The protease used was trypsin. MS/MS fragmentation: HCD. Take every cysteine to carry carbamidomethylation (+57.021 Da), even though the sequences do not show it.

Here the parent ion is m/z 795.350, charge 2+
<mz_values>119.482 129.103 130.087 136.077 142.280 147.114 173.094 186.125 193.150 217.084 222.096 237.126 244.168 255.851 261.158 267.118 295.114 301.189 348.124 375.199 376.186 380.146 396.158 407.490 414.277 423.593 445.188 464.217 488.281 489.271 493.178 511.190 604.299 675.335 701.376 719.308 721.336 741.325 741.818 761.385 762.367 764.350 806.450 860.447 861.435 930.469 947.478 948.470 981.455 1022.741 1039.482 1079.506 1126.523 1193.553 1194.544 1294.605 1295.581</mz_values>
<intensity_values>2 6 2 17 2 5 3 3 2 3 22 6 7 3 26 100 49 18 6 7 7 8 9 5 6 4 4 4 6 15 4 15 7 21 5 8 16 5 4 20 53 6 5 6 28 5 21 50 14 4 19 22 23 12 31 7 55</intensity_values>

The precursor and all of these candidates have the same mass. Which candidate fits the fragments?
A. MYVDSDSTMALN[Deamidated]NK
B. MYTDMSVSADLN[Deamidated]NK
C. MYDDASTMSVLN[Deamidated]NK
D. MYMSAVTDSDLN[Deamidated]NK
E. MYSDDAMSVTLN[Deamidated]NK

Answer: B

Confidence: 0.95
Assignments: 129.103 y1-H2O, 130.087 y1-NH3, 136.077 imm Y, 147.114 y1, 217.084 internal-TD, 261.158 y2, 267.118 a2, 295.114 b2, 348.124 internal-TDM, 376.186 y3, 380.146 internal-YTD, 396.158 b3, 489.271 y4, 493.178 b4-H2O, 511.190 b4, 604.299 y5, 675.335 y6, 762.367 y7, 861.435 y8, 930.469 y9-H2O, 948.470 y9, 1079.506 y10, 1194.544 y11, 1295.581 y12